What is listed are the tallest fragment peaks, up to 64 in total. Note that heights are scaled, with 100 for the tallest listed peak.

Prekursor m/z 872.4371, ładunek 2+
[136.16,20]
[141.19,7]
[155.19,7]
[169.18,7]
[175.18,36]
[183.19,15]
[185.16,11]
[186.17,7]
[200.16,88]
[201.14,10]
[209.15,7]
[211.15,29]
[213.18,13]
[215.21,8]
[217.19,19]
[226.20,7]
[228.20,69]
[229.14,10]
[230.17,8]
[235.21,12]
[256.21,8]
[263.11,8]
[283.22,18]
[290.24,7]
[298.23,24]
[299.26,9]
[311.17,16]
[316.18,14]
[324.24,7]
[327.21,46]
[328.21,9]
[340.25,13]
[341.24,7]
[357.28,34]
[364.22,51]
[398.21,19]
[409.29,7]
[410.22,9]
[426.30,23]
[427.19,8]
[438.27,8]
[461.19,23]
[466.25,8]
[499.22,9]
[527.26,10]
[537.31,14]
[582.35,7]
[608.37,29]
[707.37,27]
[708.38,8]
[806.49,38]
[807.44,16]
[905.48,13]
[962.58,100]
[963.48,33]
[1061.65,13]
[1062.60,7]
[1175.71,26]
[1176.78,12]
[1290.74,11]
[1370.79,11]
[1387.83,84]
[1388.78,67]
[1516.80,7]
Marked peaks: y9 = 962.58, a2 = 200.16, y13 = 1387.83, b2 = 228.20, y13 13C = 1388.78, y7 = 806.49, y1 = 175.18, b3 = 357.28, y9 13C = 963.48, b2-NH3 = 211.15, y5 = 608.37, y6 = 707.37, y11 = 1175.71, a4 = 426.30, y4 = 461.19, y7 13C = 807.44, y8 = 905.48, b3-NH3 = 340.25, y10 = 1061.65, y11 13C = 1176.78, y13-NH3 = 1370.79, y12 = 1290.74, y6 13C = 708.38, y2 = 290.24, y14 = 1516.80, y10 13C = 1062.60
Leading candidate: NLEPDNVGVVVFGNDR (near certain, 99%)
Modified residues: none | Formula: C75H118N22O26 | Monoisotopic mass: 1742.8588 Da | Share of listed intensity explained: 63% | Bonds covered: 13 of 15 | Protein: ATP synthase subunit alpha (409114, A0A7M7R5I4) | Measured neutral mass: 1742.860 Da | Peptide ends: one end was not made by the enzyme | Stretches of unproven order: N1-L2, G13-N14

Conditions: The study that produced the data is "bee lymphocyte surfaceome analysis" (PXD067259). The sample was obtained from Apis mellifera. Protein cleavage by trypsin. The fragmentation method was HCD, and the measurements were made on Orbitrap Exploris 240. Fragment m/z values are accurate only to about 0.5.